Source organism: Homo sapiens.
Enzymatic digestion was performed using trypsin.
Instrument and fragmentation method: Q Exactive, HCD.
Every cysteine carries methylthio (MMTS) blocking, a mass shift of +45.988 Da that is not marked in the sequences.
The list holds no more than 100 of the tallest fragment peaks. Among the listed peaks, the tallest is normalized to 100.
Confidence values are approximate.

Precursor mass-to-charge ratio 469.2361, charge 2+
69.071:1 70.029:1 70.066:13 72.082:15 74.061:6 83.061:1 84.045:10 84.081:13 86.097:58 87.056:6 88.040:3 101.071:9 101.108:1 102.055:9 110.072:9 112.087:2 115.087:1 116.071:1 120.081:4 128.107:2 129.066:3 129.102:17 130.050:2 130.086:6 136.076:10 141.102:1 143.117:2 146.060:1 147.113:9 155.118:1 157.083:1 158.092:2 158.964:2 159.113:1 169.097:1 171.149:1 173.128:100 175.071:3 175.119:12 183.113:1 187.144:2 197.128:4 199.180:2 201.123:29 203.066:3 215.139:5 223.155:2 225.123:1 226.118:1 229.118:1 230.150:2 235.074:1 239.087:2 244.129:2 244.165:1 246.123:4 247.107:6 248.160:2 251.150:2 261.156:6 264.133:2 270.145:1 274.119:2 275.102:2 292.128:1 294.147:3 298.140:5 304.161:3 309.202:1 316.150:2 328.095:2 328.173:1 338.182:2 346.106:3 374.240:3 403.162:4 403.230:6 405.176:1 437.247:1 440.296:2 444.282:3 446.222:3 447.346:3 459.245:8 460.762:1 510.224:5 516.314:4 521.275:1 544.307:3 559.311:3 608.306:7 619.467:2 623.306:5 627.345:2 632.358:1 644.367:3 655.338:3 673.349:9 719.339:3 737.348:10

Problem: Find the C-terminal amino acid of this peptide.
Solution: Residue: lysine (K).

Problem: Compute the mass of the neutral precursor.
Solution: Result 936.458 Da; calc: (m/z − 1.00728) × 2.

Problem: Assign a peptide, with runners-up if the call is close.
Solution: SLESM[Oxidation]LNK (confidence 0.99)

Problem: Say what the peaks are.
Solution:
- 84.045: immonium E-H2O
- 84.081: immonium K-NH3
- 86.097: immonium L/I
- 87.056: immonium N
- 101.108: immonium K
- 102.055: immonium E
- 129.102: y1-H2O
- 130.086: y1-NH3
- 147.113: y1
- 173.128: a2
- 183.113: b2-H2O
- 201.123: b2
- 235.074: SM[Oxidation] internal
- 244.129: y2-NH3
- 261.156: y2
- 374.240: y3
- 521.275: y4
- 544.307: y5-CH4SO
- 608.306: y5
- 673.349: y6-CH4SO
- 719.339: y6-H2O
- 737.348: y6